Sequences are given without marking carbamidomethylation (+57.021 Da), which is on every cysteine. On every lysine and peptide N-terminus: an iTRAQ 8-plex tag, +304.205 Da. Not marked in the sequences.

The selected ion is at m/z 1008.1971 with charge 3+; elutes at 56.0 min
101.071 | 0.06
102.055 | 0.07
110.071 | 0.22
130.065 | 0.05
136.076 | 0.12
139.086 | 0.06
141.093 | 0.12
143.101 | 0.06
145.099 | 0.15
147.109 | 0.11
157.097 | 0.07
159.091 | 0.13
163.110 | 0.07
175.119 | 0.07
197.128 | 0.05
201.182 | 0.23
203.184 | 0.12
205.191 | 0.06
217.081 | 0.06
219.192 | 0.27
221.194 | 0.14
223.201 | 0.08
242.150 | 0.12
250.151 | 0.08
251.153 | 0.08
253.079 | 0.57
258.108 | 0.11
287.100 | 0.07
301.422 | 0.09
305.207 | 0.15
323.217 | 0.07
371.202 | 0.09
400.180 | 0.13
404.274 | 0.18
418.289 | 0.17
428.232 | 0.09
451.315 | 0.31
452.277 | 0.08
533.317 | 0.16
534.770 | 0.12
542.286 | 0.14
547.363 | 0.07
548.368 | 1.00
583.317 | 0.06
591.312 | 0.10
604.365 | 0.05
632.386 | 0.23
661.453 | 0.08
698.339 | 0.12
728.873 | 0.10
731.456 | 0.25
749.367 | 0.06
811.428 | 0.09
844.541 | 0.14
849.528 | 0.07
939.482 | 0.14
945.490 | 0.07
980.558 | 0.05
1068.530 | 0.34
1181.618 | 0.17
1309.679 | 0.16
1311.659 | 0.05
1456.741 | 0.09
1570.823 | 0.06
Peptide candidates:
1) FMDLQEIQFLQESEMSTLPK: 0.99
Calculated mass: 3021.5653 Da
Precursor error: +1.4 ppm
Matched intensity: 33%
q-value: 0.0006
Source protein: Neuronal membrane glycoprotein M6-b (C7M84_003860, A0A3R7MBP0)
Species: Penaeus vannamei
Observed mass: 3021.569 Da
Marked peaks: 101.071: immonium Q; 102.055: immonium E; 451.315: y1; 452.277: b1; 548.368: y2; 583.317: b2; 661.453: y3; 698.339: b3; 811.428: b4; 849.528: y5; 939.482: b5; 980.558: y6; 1068.530: b6; 1181.618: b7; 1309.679: b8; 1456.741: b9

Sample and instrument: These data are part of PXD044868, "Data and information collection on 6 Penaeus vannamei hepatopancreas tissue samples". The sample was sourced from Penaeus vannamei. Sample details: material: hepatopancreas; treatment: white spot syndrome virus infection; time: 12 h post infection. Digested with trypsin. Tandem mass spectra were obtained on Q Exactive HF.